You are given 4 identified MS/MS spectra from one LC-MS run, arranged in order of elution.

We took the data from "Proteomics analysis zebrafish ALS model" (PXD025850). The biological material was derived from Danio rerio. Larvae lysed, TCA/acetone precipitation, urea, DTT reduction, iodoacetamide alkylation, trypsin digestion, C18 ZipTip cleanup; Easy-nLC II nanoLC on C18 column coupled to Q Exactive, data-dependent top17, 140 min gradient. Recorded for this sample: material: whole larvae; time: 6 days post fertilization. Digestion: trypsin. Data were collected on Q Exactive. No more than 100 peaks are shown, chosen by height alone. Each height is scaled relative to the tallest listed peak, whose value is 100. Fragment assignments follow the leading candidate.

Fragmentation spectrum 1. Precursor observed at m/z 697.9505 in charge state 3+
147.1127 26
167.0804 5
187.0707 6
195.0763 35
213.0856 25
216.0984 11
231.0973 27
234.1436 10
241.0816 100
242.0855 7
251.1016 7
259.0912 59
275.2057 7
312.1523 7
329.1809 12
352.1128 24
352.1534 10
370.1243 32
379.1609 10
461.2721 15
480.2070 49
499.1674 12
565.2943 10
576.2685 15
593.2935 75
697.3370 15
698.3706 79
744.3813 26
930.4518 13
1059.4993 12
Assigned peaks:
147.1127,y1+ +K
275.2057,y2+ +K
461.2721,y4+ +GE
744.3813,y7+ +GPE
930.4518,y9+ +GE
1059.4993,y10+ +E
259.0912,b2+ +EE
241.0816,b2-H2O+
370.1243,b3-H2O+
499.1674,b4-H2O+
231.0973,a2+
187.0707,internal EG
242.0855,b2-H2O+ M+1
First choice: EEEEEEEEEGEGPEGEKK
Probability correct: 0.90
Lower-ranked matches: -
Theoretical neutral mass: 2090.8288 Da
Precursor mass error: +0.4 ppm
Organism: Danio rerio

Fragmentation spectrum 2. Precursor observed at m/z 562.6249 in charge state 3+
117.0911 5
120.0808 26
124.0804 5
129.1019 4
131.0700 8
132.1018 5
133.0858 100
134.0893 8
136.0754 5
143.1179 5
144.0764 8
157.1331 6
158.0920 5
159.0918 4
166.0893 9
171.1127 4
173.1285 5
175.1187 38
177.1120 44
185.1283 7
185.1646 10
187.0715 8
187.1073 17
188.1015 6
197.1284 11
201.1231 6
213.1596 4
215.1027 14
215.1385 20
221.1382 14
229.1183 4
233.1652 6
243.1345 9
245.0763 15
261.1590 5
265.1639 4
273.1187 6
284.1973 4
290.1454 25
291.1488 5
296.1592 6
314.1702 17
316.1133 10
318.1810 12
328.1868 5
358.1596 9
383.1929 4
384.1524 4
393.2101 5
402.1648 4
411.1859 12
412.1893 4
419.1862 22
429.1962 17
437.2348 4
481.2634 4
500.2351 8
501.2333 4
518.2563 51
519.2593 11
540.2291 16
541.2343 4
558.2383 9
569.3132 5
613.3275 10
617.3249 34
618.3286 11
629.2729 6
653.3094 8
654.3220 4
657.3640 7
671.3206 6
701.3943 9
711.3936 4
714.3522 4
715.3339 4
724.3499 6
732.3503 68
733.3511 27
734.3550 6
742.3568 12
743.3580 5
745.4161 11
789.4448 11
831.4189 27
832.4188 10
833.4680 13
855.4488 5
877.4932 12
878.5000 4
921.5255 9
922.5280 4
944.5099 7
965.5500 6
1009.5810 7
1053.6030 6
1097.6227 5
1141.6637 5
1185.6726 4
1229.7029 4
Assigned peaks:
175.1187,y1+ +R
290.1454,y2+ +D
419.1862,y3+ +E
518.2563,y4+ +V
617.3249,y5+ +V
732.3503,y6+ +D
831.4189,y7+ +V
944.5099,y8+ +L
243.1345,b2+ +EL
314.1702,b3+ +A
429.1962,b4+ +D
558.2383,b5+ +E
671.3206,b6+ +L
742.3568,b7+ +A
855.4488,b8+ +L
158.0920,y1-NH3+
273.1187,y2-NH3+
402.1648,y3-NH3+
715.3339,y6-NH3+
296.1592,b3-H2O+
411.1859,b4-H2O+
540.2291,b5-H2O+
653.3094,b6-H2O+
724.3499,b7-H2O+
215.1385,a2+
157.1331,internal LA-CO
185.1283,internal LA
185.1646,internal LV-CO
187.0715,internal AD
187.1073,internal VD-CO
201.1231,internal VE-CO
213.1596,internal LV
215.1027,internal VD
229.1183,internal VE
245.0763,internal DE
284.1973,internal ALV
316.1133,internal ADE
328.1868,internal LVD
358.1596,internal DEL
291.1488,y2+ M+1
412.1893,b4-H2O+ M+1
519.2593,y4+ M+1
541.2343,b5-H2O+ M+1
618.3286,y5+ M+1
733.3511,y6+ M+1
734.3550,y6+ M+2
743.3580,b7+ M+1
832.4188,y7+ M+1
First choice: ELADELALVDVVEDR
Probability correct: 0.99
Lower-ranked matches: -
Theoretical neutral mass: 1684.8519 Da
Precursor mass error: +0.5 ppm
Organism: Danio rerio

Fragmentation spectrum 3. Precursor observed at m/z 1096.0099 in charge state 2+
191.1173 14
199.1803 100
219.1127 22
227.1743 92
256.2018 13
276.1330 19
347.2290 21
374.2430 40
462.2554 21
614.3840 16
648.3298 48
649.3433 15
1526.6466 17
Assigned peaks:
347.2290,y3+ +SLK
462.2554,y4+ +D
648.3298,y5+ +W
1526.6466,y12+
227.1743,b2+ +LI
374.2430,b3+ +F
199.1803,a2+
191.1173,internal FA-CO
219.1127,internal FA
276.1330,internal FAG
First choice: LIFAGYDDFNC[+57.0215]NIWDSLK
Probability correct: 0.90
Lower-ranked matches: -
Theoretical neutral mass: 2190.0092 Da
Precursor mass error: -1.8 ppm
Organism: Danio rerio

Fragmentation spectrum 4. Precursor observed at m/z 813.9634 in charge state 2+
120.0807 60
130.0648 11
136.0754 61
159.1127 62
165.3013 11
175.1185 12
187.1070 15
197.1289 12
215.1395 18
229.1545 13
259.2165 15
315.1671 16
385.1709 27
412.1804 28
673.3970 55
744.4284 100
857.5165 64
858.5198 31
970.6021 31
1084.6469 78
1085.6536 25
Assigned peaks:
175.1185,y1+ +R
673.3970,y6+
744.4284,y7+ +A
857.5165,y8+ +L
970.6021,y9+ +L
1084.6469,y10+ +N
187.1070,b2+ +SV
412.1804,b5-H2O+
159.1127,a2+
858.5198,y8+ M+1
1085.6536,y10+ M+1
First choice: SVGDAINLLASLGQIR
Probability correct: 0.90
Lower-ranked matches: -
Theoretical neutral mass: 1625.9101 Da
Precursor mass error: +1.3 ppm
Organism: Danio rerio